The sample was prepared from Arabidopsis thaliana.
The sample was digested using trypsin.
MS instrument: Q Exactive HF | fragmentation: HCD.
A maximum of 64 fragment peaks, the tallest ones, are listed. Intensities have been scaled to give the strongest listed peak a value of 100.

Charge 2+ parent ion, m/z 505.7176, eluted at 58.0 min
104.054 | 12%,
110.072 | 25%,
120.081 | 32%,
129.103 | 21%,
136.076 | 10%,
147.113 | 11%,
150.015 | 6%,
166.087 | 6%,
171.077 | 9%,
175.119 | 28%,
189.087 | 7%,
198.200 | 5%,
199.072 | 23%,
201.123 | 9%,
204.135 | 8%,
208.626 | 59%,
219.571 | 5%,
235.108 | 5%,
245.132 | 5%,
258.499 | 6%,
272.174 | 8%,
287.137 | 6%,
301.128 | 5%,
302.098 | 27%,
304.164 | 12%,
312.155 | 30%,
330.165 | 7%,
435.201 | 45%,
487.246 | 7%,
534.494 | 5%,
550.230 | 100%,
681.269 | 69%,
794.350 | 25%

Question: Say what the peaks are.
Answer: y(1) +R = 175.119 | y(2) +E = 304.164 | y(3) +M = 435.201 | y(4) +D = 550.230 | y(5) +M = 681.269 | y(6) +L = 794.350 | b(3) +ESL = 330.165 | y(2)-NH3 = 287.137 | b(2)-H2O = 199.072 | b(3)-H2O = 312.155 | a(2) = 189.087 | internal SL = 201.123 | internal LM = 245.132 | immonium M = 104.054

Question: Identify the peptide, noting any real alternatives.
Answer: ESLMDMER, 99%

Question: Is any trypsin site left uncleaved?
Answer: There are none.

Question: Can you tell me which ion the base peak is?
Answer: The signal at m/z 550.230 is annotated y(4): the last 4 residues (DMER), charge 1+.

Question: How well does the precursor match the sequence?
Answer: Using the theoretical m/z of 505.7177, one obtains an error of -0.2 ppm.